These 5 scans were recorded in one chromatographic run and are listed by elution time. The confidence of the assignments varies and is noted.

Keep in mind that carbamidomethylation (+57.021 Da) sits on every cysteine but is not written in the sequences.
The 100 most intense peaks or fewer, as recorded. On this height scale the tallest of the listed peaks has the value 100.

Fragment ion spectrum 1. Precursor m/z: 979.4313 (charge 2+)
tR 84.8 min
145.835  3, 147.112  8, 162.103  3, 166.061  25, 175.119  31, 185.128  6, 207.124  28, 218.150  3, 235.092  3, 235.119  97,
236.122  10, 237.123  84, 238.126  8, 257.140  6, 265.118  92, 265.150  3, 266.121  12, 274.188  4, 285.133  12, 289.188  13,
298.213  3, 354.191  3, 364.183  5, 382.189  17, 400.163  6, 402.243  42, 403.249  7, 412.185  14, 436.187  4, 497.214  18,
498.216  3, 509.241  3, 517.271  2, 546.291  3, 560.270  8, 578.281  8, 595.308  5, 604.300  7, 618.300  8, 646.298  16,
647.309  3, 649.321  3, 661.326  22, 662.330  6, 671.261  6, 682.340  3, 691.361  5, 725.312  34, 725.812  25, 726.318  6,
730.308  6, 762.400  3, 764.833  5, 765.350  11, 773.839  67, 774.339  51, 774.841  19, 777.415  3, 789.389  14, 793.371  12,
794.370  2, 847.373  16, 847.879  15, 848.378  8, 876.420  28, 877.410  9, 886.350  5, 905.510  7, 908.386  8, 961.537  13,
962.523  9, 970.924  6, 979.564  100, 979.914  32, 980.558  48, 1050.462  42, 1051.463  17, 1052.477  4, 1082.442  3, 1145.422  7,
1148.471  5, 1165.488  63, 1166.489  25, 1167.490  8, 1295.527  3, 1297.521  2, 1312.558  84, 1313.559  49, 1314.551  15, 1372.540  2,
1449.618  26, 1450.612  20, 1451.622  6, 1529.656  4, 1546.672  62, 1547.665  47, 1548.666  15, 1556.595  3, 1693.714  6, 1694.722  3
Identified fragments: -
Rank 1: unassigned
Neutral mass: 1956.848 Da

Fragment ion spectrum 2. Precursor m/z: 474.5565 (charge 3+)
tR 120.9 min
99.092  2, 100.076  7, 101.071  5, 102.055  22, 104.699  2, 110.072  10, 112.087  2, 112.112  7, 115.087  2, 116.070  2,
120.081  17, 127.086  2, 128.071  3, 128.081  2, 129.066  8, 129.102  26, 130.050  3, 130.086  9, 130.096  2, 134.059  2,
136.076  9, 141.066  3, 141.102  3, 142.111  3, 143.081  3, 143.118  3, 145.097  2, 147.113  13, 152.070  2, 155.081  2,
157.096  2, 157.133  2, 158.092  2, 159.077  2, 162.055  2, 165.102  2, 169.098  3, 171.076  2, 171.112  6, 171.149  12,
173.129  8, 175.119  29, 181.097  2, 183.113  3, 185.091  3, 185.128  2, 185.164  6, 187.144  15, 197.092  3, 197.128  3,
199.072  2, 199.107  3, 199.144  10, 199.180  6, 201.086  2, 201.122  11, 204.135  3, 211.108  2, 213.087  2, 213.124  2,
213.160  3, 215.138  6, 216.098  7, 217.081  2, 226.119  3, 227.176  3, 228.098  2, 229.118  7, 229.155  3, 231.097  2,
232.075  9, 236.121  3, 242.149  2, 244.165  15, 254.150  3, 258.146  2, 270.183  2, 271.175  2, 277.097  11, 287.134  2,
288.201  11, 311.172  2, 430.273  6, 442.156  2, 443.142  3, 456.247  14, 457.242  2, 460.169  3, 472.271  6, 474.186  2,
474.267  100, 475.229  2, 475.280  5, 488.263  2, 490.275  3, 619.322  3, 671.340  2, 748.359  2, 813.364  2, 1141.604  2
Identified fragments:
175.12: y1 +R
288.20: y2 +L
490.28: y3 +W[+15.9949]
619.32: y4 +E
748.36: y5 +E
216.10: b2 +NT
460.17: b4 +ED
158.09: y1-NH3
271.18: y2-NH3
199.07: b2-NH3
442.16: b4-H2O
443.14: b4-NH3
102.06: Imm-E
112.09: Imm-R-NH3
Rank 1: NTEDLTEEW[+15.9949]LR (40%)
Neutral mass: 1420.648 Da

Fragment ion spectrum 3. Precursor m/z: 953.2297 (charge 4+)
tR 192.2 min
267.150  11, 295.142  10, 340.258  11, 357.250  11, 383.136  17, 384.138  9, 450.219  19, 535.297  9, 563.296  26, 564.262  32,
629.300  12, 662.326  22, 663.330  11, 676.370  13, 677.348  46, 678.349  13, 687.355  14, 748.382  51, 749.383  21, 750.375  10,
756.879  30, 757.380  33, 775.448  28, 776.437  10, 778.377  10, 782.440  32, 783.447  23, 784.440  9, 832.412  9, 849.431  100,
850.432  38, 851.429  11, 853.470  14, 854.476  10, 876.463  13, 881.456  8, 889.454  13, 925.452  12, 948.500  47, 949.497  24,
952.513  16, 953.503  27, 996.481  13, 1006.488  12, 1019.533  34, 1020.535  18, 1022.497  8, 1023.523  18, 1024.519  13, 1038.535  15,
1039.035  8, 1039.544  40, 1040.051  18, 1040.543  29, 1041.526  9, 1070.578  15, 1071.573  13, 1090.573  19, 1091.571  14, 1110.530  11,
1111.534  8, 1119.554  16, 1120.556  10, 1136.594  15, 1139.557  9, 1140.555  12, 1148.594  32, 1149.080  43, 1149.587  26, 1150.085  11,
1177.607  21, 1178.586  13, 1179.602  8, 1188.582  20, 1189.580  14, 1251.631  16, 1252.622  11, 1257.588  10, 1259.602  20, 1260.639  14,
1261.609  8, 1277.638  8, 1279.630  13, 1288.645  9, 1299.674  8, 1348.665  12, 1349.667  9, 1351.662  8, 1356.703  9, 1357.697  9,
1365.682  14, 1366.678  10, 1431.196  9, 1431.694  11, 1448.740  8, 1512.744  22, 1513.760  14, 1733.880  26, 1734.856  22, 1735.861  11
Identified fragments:
450.22: y4
564.26: y5 +N
677.35: y6 +L
748.38: y7 +A
849.43: y8 +T
948.50: y9 +V
1019.53: y10 +A
1090.57: y11 +A
1177.61: y12 +S
1733.88: y17
1149.08: y22++
1279.63: y24++ +NF
676.37: b7
775.45: b8 +V
1023.52: b10 +TM[+15.9949]
1136.59: b11 +L
1251.63: b12 +D
1365.68: b13 +N
1512.74: b14 +F
756.88: b14++
832.41: y8-NH3
1041.53: y20-NH3++
1140.56: y22-NH3++
1348.67: b13-NH3
1351.66: b25-NH3++
678.35: y6 13C
749.38: y7 13C
757.38: b14++ 13C
850.43: y8 13C
851.43: y8 13C2
949.50: y9 13C
1020.54: y10 13C
1024.52: b10 13C
1091.57: y11 13C
1149.59: y22++ 13C
1150.09: y22++ 13C2
1349.67: b13-NH3 13C
1366.68: b13 13C
1513.76: b14 13C
Rank 1: AALPSHVVTM[+15.9949]LDNFPTN[+0.9840]LHPMSQLSAAVTALNSESK selected as M+1 (35%); else AALPSHVVTM[+15.9949]LDNFPTNLHPMSQLSAAVTALNSESK selected as M+2 (35%); else AALPSHVVTM[+15.9949]LDNFPTNLHPMSQ[+0.9840]LSAAVTALNSESK selected as M+1 (20%)
The 1 Da shift has two readings: isotope or deamidation.
Neutral mass: 3808.890 Da (M+1 peak)

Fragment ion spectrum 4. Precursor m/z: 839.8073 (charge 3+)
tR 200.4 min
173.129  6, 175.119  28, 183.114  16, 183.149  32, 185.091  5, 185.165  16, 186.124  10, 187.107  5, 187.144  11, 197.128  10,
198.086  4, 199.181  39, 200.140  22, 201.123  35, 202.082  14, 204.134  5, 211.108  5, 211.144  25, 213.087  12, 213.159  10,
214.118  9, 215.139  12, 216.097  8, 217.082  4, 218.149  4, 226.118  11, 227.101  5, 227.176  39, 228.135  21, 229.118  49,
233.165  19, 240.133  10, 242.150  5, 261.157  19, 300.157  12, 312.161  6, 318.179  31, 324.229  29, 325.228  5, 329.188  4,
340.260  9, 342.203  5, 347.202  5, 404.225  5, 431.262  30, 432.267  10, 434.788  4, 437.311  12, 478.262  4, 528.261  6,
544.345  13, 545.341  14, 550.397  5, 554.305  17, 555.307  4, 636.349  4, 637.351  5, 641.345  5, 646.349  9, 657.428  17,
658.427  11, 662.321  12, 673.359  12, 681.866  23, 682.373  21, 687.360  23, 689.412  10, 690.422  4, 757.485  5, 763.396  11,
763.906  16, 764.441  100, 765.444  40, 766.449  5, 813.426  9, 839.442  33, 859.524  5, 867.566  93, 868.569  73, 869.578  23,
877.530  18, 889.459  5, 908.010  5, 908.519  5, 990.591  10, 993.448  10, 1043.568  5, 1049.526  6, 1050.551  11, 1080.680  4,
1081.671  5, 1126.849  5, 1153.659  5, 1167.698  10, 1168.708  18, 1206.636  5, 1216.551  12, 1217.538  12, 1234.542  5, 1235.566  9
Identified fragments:
175.12: y1 +R
329.19: y3 +PG
554.31: y5 +PQ
764.44: y7 +PL
877.53: y8 +I
990.59: y9 +L
1153.66: y10 +Y
261.16: b2 +IF
1043.57: b9
646.35: b11++ +TF
681.87: b12++ +A
763.40: b13++ +Y
312.16: y3-NH3
637.35: b11-H2O++
673.36: b12-NH3++
233.17: a2
437.31: internal-LIPL
555.31: y5 13C
682.37: b12++ 13C
765.44: y7 13C
766.45: y7 13C2
Rank 1: IFTGARIFHTFAYLIPLPQPGR selected as M+2 (99%)
Explained intensity: 25%
Bonds covered: 10 of 21
Protein: Microsomal glutathione S-transferase 1 (MGST1, B5G0B4)
Location: 109-130
Neutral mass: 2516.400 Da (M+2 peak)

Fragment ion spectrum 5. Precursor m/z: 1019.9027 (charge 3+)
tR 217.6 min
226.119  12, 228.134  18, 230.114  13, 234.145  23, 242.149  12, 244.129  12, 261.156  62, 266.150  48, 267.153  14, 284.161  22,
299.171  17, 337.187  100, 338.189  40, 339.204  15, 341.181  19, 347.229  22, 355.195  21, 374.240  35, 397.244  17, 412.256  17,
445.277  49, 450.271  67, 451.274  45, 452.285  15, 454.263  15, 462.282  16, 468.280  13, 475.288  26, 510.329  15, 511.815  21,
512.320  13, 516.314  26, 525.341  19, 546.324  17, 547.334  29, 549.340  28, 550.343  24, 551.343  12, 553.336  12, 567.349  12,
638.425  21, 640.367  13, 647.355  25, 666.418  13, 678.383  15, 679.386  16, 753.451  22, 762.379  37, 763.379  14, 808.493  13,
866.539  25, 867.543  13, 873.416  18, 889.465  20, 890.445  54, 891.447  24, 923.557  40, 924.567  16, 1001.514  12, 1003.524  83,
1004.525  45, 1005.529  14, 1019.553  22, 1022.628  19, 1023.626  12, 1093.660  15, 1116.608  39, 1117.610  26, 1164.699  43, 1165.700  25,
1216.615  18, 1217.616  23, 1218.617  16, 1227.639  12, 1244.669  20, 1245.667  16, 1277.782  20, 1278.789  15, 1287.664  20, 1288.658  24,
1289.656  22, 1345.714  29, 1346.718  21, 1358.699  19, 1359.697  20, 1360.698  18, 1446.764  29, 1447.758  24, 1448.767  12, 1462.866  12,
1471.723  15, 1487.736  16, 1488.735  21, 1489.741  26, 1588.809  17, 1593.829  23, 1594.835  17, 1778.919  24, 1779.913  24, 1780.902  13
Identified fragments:
261.16: y2 +NK
374.24: y3 +L
445.28: y4 +A
516.31: y5 +A
647.36: y6 +M
762.38: y7 +D
890.45: y8 +Q
1003.52: y9 +L
1116.61: y10 +I
1244.67: y11 +Q
1345.71: y12 +T
1446.76: y13 +T
1593.83: y14 +F
1778.92: y17 +GGA
454.26: b4
640.37: b6 +SV
753.45: b7 +L
866.54: b8 +I
923.56: b9 +G
462.28: b9++
1022.63: b10 +V
511.82: b10++
1093.66: b11 +A
547.33: b11++
1164.70: b12 +A
1277.78: b13 +I
1462.87: b16 +GGA
244.13: y2-NH3
873.42: y8-NH3
1227.64: y11-NH3
339.20: b3-H2O
228.13: internal-LN
230.11: internal-TQ
242.15: internal-QI
266.15: internal-PSV-H2O
284.16: internal-PSV
299.17: internal-ALN
397.24: internal-PSVL
412.26: internal-KPSV
510.33: internal-PSVLI
567.35: internal-PSVLIG
267.15: internal-PSV-H2O 13C
512.32: b10++ 13C
763.38: y7 13C
867.54: b8 13C
891.45: y8 13C
924.57: b9 13C
1004.53: y9 13C
1005.53: y9 13C2
1023.63: b10 13C
1117.61: y10 13C
1165.70: b12 13C
1245.67: y11 13C
1278.79: b13 13C
1346.72: y12 13C
1447.76: y13 13C
1448.77: y13 13C2
1594.84: y14 13C
1779.91: y17 13C
1780.90: y17 13C2
Rank 1: DIKPSVLIGVAAIGGAFTTQILQDMAALNK selected as M+2 (99%)
Explained intensity: 61%
Bonds covered: 22 of 29
Protein: Malic enzyme (ME1, A0A674H0X7)
Location: 379-408
Neutral mass: 3056.686 Da (M+2 peak)

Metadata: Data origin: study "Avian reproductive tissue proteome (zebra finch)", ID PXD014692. The sample is from Taeniopygia guttata. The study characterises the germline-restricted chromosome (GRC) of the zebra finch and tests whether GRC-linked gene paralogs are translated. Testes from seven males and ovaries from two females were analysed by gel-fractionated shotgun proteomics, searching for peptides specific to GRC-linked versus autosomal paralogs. Sample conditions: run type: fraction series; extract: RIPA buffer protein extract, SDS-PAGE in-gel tryptic digest. Digestion was done with trypsin. MS2 spectra: HCD, acquired on Q Exactive.